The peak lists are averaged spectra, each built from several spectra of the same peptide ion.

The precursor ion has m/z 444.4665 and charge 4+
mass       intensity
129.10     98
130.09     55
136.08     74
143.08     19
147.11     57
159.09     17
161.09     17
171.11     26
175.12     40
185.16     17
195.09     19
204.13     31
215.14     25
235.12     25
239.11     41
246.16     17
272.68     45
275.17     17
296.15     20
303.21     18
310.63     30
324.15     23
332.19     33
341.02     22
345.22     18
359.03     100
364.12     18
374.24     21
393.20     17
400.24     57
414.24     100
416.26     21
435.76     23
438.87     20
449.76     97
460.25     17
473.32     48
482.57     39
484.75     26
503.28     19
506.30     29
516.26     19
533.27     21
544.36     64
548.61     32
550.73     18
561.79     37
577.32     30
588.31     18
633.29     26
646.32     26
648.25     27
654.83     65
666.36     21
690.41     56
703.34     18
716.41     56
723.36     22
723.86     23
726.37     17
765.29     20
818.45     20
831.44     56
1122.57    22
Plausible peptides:
  MPTHWGPHDGDAGIRK (prob. 99%)
Modified residues: none; Elemental formula: C77H115N25O22S; Order not shown by the fragments: G6-P7, G10-D11, G13-I14
Annotated peaks: 129.10 y1-18, 130.09 y1-17, 147.11 y1, 159.09 Imm-W, 272.68 y5(2+), 303.21 y2, 473.32 y4, 482.57 y13(3+), 484.75 y9(2+), 516.26 y14(3+), 544.36 y5, 548.61 y15(3+), 561.79 y11(2+), 654.83 y12(2+), 716.41 y7, 723.36 y13(2+), 723.86 y13(2+) isotope, 831.44 y8, 1122.57 y11

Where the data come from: Sample organism: Escherichia coli. These are HCD spectra.